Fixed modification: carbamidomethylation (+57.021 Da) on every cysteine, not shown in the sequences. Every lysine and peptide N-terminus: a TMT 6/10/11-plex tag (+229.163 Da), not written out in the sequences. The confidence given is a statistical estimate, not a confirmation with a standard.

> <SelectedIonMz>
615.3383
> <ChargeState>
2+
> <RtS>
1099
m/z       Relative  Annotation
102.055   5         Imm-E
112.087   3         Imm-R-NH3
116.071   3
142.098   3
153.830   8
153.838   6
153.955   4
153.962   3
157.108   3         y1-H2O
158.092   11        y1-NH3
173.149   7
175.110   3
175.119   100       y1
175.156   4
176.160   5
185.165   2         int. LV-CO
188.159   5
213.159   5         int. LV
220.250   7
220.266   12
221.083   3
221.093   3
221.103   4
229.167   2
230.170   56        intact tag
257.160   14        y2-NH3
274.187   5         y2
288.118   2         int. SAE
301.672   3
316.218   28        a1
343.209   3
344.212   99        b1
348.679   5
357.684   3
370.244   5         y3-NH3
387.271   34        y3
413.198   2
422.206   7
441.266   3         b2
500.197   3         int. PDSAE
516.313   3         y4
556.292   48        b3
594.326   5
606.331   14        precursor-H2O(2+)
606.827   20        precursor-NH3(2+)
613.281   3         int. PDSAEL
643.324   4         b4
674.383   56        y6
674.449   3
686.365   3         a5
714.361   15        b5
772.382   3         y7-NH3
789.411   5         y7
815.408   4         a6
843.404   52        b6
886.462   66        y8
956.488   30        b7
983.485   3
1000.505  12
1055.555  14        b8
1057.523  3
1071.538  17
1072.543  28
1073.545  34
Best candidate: NPDSAELVR
Assignment confidence: 99%
Alternative assignments: n/a
Modifications: only the fixed ones | Elemental formula: C49[13C]4H89N14[15N]O18 | Calculated monoisotopic mass: 1228.6615 Da | Error: +0.5 ppm | Share of listed intensity explained: 78% | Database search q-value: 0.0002 | Organism: Oceanidesulfovibrio marinus | Precursor neutral mass: 1228.662 Da | Order taken from the database: none

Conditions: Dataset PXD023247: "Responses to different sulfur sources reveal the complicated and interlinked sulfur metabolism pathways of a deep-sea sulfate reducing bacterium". Organism of origin: Oceanidesulfovibrio marinus. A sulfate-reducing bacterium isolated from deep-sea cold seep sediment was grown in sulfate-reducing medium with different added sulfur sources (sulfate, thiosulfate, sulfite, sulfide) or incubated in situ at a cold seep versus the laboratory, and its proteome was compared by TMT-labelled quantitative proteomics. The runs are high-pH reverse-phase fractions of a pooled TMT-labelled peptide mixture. The sample: run type: fraction series; strain: CS1; material: cells. Enzyme used for proteolysis: trypsin. Spectra were acquired by HCD fragmentation; the instrument was Q Exactive Plus.